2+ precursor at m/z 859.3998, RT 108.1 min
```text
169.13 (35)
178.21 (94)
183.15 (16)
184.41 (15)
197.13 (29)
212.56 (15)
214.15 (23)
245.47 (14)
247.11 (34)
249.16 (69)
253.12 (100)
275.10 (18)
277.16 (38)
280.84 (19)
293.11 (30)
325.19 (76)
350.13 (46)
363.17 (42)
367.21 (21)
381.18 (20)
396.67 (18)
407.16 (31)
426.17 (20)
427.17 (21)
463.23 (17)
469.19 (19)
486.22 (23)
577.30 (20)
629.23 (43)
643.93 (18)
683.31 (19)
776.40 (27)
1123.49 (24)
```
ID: YLYENLEESPVQYA, 90%
Elemental formula: C79H112N16O27 | Monoisotopic mass: 1716.7883 Da | Error: -1.9 ppm | Bonds covered: 5 of 13 | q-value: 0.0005 | Species: Homo sapiens | Cleavage: one end was not made by the enzyme | Residues the ladder does not order: Y1-L2, Y3-N5, L6-S9, P10-V11, Y13-A14
Annotated peaks: 253.12 = y2+, 381.18 = y3+, 577.30 = y5+, 277.16 = b2+, 683.31 = b5+, 363.17 = y3-H2O+, 1123.49 = b9-H2O+, 249.16 = a2+, 325.19 = int(PVQ), 407.16 = int(YEN), 486.22 = int(ENLE)

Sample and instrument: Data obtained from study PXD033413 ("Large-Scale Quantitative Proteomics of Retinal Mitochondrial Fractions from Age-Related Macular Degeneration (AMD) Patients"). The biological material was derived from Homo sapiens. Sample conditions: material: retinal pigment epithelium, organelle-enriched fraction; clinical group: early AMD (Minnesota Grading System stage 2). Proteins were proteolysed with trypsin. Instrument: Orbitrap Fusion Lumos.